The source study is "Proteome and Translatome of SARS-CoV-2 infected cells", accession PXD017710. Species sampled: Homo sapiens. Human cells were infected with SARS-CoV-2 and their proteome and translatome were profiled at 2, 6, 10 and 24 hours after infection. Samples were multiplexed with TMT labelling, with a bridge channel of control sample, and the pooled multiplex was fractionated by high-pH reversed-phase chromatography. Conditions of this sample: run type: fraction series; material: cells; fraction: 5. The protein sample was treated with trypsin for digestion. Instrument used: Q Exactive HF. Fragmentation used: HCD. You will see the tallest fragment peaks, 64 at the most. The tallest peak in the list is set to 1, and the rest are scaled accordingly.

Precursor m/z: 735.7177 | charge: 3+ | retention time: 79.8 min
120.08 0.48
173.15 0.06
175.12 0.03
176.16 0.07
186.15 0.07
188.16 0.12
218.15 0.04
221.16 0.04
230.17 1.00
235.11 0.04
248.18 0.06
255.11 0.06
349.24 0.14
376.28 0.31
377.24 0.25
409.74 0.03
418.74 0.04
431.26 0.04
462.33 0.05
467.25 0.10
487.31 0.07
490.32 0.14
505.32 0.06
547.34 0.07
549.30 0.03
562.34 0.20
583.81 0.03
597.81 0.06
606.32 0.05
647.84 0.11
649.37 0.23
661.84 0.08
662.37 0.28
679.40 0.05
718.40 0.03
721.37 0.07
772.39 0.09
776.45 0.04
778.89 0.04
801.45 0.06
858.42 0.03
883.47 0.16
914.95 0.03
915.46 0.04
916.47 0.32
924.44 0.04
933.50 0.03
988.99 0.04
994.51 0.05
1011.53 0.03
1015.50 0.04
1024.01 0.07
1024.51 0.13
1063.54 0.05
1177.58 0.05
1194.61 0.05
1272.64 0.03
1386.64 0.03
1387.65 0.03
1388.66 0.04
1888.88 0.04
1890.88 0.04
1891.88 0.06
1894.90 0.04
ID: (+229.16)-FLGDRDFNQFSSGEK(+229.16), probability 99%
Modified residues: a TMT 6/10/11-plex tag on the N-terminus and a TMT 6/10/11-plex tag on K15; Elemental formula: C93[13C]8H151N23[15N]2O30; Calculated monoisotopic mass: 2204.1268 Da; Mass error: +2.0 ppm; Source protein: Alpha-fetoprotein (AFP, P02771); Precursor neutral mass: 2204.131 Da
Fragment ions:
230.17: intact tag
120.08: immonium F
916.47: b6-17
376.28: y1
662.37: b4
377.24: b1
649.37: y4
562.34: y3
883.47: y6
349.24: a1
490.32: b2
467.25: b6^2
772.39: y11^2
661.84: b9^2
547.34: b3
487.31: y2-18
505.32: y2
597.81: b8^2
801.45: b5-17
1177.58: b8-17
1063.54: b7-17
1194.61: b8
994.51: y7-17
462.33: a2
915.46: y14^2 13C
235.11: int FS
778.89: b11^2
1011.53: y7
933.50: b6
1272.64: y9
914.95: y14^2
409.74: b5^2
718.40: y5-18
858.42: y13^2